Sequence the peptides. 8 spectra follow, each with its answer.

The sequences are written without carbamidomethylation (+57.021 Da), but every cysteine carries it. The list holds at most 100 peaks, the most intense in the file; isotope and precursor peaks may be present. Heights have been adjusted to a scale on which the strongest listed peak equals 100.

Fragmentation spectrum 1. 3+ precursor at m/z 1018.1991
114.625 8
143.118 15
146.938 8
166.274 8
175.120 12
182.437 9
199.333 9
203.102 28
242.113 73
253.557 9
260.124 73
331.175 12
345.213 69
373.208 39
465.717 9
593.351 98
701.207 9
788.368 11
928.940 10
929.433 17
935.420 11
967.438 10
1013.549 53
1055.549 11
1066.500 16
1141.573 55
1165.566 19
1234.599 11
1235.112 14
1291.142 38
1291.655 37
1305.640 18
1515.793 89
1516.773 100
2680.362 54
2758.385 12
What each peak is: [(175.120, "y_1"), (203.102, "b_2"), (242.113, "b_3-H2O"), (260.124, "b_3"), (345.213, "y_6-NH3^2"), (373.208, "b_4"), (593.351, "y_5"), (1013.549, "y_9"), (1055.549, "y_19^2"), (1141.573, "y_21^2"), (1234.599, "y_23^2"), (1291.142, "y_24^2"), (1291.655, "y_24^2 13C"), (1305.640, "y_11"), (1515.793, "y_13"), (2680.362, "y_25")]
Peptide call: TTGIVLDAGDGVTHTVPIYEGYSLPHAIR - probable
Explained intensity: 71% | Bonds covered: 12 of 28 | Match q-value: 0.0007 | Observed mass: 3051.575 Da | Residues whose order the peaks leave open: D7-A8, G9-D10, G11-V16, P17-I18, Y19-E20, G21-L24, P25-I28

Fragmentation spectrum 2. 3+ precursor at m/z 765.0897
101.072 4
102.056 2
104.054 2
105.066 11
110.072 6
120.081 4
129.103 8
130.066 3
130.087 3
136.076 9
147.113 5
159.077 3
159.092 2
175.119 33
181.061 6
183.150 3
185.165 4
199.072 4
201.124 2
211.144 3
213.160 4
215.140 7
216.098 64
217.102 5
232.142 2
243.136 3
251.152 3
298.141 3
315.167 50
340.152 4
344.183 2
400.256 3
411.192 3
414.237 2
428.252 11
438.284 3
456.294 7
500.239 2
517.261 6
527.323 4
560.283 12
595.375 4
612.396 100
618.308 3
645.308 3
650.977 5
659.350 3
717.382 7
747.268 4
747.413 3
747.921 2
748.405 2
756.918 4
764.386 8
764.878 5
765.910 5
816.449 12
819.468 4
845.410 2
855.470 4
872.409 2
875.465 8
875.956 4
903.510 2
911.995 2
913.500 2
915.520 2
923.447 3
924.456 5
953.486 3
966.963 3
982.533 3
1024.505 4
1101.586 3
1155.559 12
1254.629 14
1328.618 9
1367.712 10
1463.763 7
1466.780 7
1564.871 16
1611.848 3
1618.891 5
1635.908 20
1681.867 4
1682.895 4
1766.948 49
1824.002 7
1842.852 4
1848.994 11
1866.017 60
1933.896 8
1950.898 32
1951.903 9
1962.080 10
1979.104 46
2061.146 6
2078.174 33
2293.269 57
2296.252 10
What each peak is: [(101.072, "imm Q"), (104.054, "imm M"), (175.119, "y_1"), (185.165, "internal VI-CO"), (199.072, "b_2-NH3"), (213.160, "internal VI"), (216.098, "b_2"), (217.102, "b_2 13C"), (298.141, "b_3-NH3"), (315.167, "b_3"), (400.256, "a_4"), (428.252, "b_4"), (438.284, "internal PALR"), (527.323, "b_5"), (595.375, "y_5-NH3"), (612.396, "y_5"), (875.465, "y_16-NH3^2"), (1564.871, "y_14"), (1618.891, "y_15-NH3"), (1635.908, "y_15"), (1681.867, "b_16"), (1766.948, "y_16"), (1848.994, "y_17-NH3"), (1866.017, "y_17"), (1962.080, "y_18-NH3"), (1979.104, "y_18"), (2061.146, "y_19-NH3"), (2078.174, "y_19"), (2293.269, "p")]
Peptide call: SQVIVMAATNRPNAIDPALRR - probable
Explained intensity: 63% | Bonds covered: 8 of 20 | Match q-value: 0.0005 | Observed mass: 2292.247 Da | Residues whose order the peaks leave open: S1-Q2, A8-D16, P17-R20

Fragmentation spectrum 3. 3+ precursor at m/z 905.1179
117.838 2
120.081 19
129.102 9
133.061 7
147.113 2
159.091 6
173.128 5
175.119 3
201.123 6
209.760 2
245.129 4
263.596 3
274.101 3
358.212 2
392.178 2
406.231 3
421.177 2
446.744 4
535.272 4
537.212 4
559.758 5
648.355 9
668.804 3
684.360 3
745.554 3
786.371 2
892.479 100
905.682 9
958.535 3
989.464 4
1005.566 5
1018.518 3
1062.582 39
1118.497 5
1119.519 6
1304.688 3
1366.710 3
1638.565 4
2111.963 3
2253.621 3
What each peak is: [(120.081, "imm F"), (129.102, "y_1-H2O"), (147.113, "y_1"), (201.123, "y_2-NH3"), (245.129, "internal PF"), (274.101, "internal ADS"), (358.212, "internal IPF"), (406.231, "y_4"), (446.744, "y_8^2"), (535.272, "y_5"), (559.758, "b_10^2"), (648.355, "y_6"), (668.804, "b_12^2"), (892.479, "y_8"), (989.464, "b_9"), (1005.566, "y_9"), (1062.582, "y_10"), (1118.497, "b_10")]
Peptide call: KAVDTQM(ox)AQEFADSLGIPFLETSAK - probable
Explained intensity: 74% | Bonds covered: 10 of 24 | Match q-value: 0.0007 | Observed mass: 2712.332 Da | Residues whose order the peaks leave open: K1-Q9, F11-A12, D13-L15, P18-F19, T22-A24

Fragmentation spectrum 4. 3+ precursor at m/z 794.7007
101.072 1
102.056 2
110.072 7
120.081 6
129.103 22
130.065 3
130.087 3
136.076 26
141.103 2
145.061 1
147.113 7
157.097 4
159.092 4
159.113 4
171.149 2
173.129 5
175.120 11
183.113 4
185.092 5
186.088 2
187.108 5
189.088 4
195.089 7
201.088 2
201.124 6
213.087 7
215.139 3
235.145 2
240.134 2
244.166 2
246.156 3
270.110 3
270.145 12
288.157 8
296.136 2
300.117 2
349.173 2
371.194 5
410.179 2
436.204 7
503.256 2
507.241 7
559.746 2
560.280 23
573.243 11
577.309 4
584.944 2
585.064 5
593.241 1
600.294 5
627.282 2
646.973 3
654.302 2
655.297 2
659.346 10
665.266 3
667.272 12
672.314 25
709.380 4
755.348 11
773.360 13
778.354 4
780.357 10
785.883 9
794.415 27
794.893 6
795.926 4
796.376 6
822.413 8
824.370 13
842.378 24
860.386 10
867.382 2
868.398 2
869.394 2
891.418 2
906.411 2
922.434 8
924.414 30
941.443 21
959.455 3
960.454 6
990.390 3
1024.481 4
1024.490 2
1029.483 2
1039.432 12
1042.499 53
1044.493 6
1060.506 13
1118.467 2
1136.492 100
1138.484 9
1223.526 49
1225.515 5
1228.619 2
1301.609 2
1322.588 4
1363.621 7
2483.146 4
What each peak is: [(110.072, "imm H"), (129.103, "y_1-H2O"), (130.087, "y_1-NH3"), (136.076, "imm Y"), (145.061, "internal GS"), (147.113, "y_1"), (157.097, "internal SP-CO"), (159.113, "internal SV-CO"), (173.129, "internal VT-CO"), (183.113, "internal VT-H2O"), (185.092, "internal SP"), (187.108, "internal SV"), (189.088, "internal TS"), (195.089, "b_2"), (201.124, "internal VT"), (213.087, "internal PD"), (270.110, "internal PDG"), (270.145, "internal VTS-H2O"), (288.157, "internal VTS"), (296.136, "b_3"), (300.117, "internal SPD"), (349.173, "y_3"), (410.179, "b_4"), (436.204, "y_4"), (507.241, "y_5"), (559.746, "y_11-H2O^2"), (573.243, "b_5"), (654.302, "b_6-H2O"), (667.272, "y_6"), (672.314, "b_6"), (755.348, "b_7-H2O"), (773.360, "b_7"), (780.357, "y_7"), (796.376, "y_16-H2O^2"), (842.378, "b_8-H2O"), (860.386, "b_8"), (867.382, "y_8"), (924.414, "y_9"), (941.443, "b_9-H2O"), (959.455, "b_9"), (1039.432, "y_10"), (1042.499, "b_10-H2O"), (1060.506, "b_10"), (1136.492, "y_11"), (1223.526, "y_12"), (1322.588, "y_13")]
Peptide call: GHTNYVTSVTVSPDGSLCASSDK - confident
Explained intensity: 69% | Bonds covered: 20 of 22 | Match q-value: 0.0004 | Observed mass: 2381.080 Da | Residues whose order the peaks leave open: G1-H2, S21-D22

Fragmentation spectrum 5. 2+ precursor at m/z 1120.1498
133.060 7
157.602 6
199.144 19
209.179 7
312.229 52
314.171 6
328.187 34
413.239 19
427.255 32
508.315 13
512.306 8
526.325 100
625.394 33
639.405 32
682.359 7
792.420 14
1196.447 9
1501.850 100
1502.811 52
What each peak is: [(199.144, "b_2"), (312.229, "b_3"), (314.171, "internal VDV"), (328.187, "internal LVD"), (413.239, "internal LGIE"), (427.255, "internal VLVD"), (508.315, "b_5-H2O"), (526.325, "b_5"), (625.394, "b_6")]
Peptide call: VVLVDVIPLSLGIETVGGVMTK - probable
Explained intensity: 56% | Bonds covered: 4 of 21 | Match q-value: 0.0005 | Observed mass: 2238.285 Da | Residues whose order the peaks leave open: V4-D5, I7-K22

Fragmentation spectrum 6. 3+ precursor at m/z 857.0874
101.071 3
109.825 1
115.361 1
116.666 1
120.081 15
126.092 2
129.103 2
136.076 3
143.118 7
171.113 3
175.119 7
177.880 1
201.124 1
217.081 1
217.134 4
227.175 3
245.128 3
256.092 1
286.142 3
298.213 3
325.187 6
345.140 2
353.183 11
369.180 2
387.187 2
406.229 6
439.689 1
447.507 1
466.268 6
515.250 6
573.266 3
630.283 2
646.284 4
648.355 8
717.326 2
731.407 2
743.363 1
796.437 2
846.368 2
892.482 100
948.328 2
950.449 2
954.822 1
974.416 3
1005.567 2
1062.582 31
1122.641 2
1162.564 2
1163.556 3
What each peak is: [(101.071, "imm Q"), (120.081, "imm F"), (129.103, "y_1-H2O"), (143.118, "a_2"), (171.113, "b_2"), (201.124, "y_2-NH3"), (217.081, "internal DT"), (217.134, "internal PF-CO"), (245.128, "internal PF"), (286.142, "b_3"), (345.140, "internal DTQ"), (369.180, "b_4-H2O"), (387.187, "b_4"), (406.229, "y_4"), (515.250, "b_5"), (646.284, "b_6"), (648.355, "y_6"), (717.326, "b_7"), (892.482, "y_8"), (974.416, "b_9"), (1005.567, "y_9"), (1062.582, "y_10")]
Peptide call: AVDTQMAQEFADSLGIPFLETSAK - confident
Explained intensity: 74% | Bonds covered: 12 of 23 | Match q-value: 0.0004 | Observed mass: 2568.240 Da | Residues whose order the peaks leave open: A1-V2, Q8-E9, F10-L14, P17-F18, L19-E20, T21-K24

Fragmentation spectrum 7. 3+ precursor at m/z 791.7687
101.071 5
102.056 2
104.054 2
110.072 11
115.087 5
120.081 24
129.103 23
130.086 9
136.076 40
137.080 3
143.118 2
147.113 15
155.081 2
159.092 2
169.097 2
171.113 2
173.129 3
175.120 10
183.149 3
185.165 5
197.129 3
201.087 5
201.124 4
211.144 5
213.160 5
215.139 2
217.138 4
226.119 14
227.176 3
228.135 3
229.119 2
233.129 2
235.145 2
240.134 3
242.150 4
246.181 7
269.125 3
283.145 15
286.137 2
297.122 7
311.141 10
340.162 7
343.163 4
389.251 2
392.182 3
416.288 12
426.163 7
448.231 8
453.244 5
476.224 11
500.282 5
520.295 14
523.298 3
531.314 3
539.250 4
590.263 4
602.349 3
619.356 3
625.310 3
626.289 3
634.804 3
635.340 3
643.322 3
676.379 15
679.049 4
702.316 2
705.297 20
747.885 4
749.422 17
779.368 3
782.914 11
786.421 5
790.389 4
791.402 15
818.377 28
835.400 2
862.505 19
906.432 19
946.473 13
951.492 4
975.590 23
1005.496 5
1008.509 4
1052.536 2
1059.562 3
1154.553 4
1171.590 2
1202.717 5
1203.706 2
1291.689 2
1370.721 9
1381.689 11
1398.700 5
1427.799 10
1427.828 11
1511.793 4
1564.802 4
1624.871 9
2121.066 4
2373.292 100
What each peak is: [(101.071, "imm Q"), (110.072, "imm H"), (120.081, "imm F"), (129.103, "y_1-H2O"), (130.086, "y_1-NH3"), (147.113, "y_1"), (228.135, "internal GVA"), (240.134, "a_3"), (246.181, "y_2"), (340.162, "internal PQN"), (343.163, "internal NDL"), (416.288, "y_4"), (448.231, "a_5"), (453.244, "internal PQNI"), (476.224, "b_5"), (531.314, "y_5"), (590.263, "b_6"), (602.349, "y_6"), (634.804, "b_12-NH3^2"), (643.322, "b_12^2"), (705.297, "b_7"), (747.885, "b_14-NH3^2"), (749.422, "y_7"), (790.389, "a_8"), (818.377, "b_8"), (862.505, "y_8"), (946.473, "b_9"), (975.590, "y_9"), (1154.553, "b_11-NH3"), (1171.590, "b_11"), (1202.717, "y_11"), (1370.721, "a_13"), (1381.689, "b_13-NH3"), (1398.700, "b_13"), (1427.828, "y_13"), (1511.793, "b_14"), (1624.871, "b_15"), (2373.292, "p")]
Peptide call: (pyro)-QGVAHNDLKPQNILLFADGLVK - confident
Explained intensity: 57% | Bonds covered: 15 of 21 | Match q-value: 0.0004 | Observed mass: 2372.284 Da | Residues whose order the peaks leave open: Q1-H5, P10-Q11, G19-L20

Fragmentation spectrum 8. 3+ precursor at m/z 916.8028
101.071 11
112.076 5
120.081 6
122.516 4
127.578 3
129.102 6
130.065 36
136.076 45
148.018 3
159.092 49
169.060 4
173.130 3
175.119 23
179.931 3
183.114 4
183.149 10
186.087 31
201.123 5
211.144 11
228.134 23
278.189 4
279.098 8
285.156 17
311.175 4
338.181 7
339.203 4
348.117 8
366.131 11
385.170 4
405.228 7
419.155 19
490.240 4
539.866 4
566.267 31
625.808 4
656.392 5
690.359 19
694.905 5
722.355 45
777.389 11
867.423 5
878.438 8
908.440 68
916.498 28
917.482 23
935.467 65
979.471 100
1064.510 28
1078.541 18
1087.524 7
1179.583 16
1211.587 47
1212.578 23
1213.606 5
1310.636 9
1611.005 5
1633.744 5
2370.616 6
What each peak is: [(101.071, "imm Q"), (120.081, "imm F"), (169.060, "b_2-NH3"), (175.119, "y_1"), (186.087, "b_2"), (285.156, "b_3"), (405.228, "y_3"), (690.359, "y_6"), (777.389, "y_7"), (878.438, "y_8"), (935.467, "y_9"), (1064.510, "y_10"), (1211.587, "y_11"), (1213.606, "b_24-NH3^2"), (1310.636, "y_12")]
Peptide call: GQVLEVDGDKAVVQVFEGTSGIDVMR - probable
Explained intensity: 30% | Bonds covered: 11 of 25 | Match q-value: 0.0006 | Observed mass: 2747.387 Da | Residues whose order the peaks leave open: G1-Q2, L4-Q14, G21-D23, V24-M25

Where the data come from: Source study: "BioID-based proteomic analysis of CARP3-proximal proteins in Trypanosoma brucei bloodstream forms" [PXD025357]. The biological source of the sample is Trypanosoma brucei. Digestion enzyme: trypsin. The experiment used Q Exactive as its mass spectrometer. These are deconvoluted peaks, so an ion of higher charge, the precursor included, can appear at its 1+ m/z.